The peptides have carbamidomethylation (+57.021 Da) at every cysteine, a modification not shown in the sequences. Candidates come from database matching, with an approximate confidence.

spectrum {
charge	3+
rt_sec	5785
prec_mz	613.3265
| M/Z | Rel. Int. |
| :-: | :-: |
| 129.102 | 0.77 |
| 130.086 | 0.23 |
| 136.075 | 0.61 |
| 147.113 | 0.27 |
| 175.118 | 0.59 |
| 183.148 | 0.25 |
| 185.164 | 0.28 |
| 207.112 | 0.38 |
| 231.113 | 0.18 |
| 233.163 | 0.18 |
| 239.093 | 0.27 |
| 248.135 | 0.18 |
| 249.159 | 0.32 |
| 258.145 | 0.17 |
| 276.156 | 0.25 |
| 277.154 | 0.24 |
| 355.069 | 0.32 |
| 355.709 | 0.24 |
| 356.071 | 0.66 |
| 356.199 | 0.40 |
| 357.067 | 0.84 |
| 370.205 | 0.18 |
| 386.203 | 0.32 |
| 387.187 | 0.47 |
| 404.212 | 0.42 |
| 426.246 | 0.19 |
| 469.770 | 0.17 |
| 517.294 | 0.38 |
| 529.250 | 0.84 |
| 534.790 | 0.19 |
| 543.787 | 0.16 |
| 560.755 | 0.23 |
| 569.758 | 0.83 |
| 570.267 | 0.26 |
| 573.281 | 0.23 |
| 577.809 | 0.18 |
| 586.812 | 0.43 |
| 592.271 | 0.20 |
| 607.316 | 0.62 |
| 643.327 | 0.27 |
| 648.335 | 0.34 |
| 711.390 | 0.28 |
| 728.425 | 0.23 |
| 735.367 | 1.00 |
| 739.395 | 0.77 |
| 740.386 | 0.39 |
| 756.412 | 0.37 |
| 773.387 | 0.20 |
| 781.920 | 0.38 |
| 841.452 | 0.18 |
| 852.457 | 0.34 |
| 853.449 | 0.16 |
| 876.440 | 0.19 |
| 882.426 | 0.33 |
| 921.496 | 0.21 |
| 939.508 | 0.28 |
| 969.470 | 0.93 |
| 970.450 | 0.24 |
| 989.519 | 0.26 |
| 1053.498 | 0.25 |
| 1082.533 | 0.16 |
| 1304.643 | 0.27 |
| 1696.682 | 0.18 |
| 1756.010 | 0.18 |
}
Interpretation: QFNRPIISFSMIQEK
Assignment confidence: secure
Elemental formula: C83H132N22O23S; Calculated monoisotopic mass: 1836.9556 Da; Precursor error: +1.1 ppm; Share of listed intensity explained: 48%; Bonds covered: 10 of 14; Protein: Acyl-CoA dehydrogenase (BATR1942_02810, A0ABM5LUK9); Protein positions: 290-304; Taxon: Bacillus atrophaeus; Order not shown by the fragments: Q1-P5
Assigned peaks:
- 129.102: y1-18
- 130.086: y1-17
- 147.113: y1
- 248.135: a2
- 258.145: y2-18
- 276.156: y2
- 386.203: y3-18
- 387.187: y3-17
- 404.212: y3
- 426.246: b7-18^2+
- 517.294: y4
- 529.250: b4-17
- 543.787: b9-17^2+
- 586.812: b10-18^2+
- 607.316: p-18^3+
- 643.327: b5
- 648.335: y5
- 735.367: y6
- 739.395: b6-17
- 756.412: b6
- 773.387: b13-17^2+
- 852.457: b7-17
- 882.426: y7
- 939.508: b8-17
- 969.470: y8
- 1304.643: b11-17

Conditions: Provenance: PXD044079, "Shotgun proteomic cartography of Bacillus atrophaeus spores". The sample material stems from Bacillus atrophaeus ATCC 9372. The sample: strain: ATCC 9372; material: spores; extract: SDS-PAGE single band, trypsin digest. Proteins were proteolysed with trypsin. The mass spectrometer was Q Exactive HF.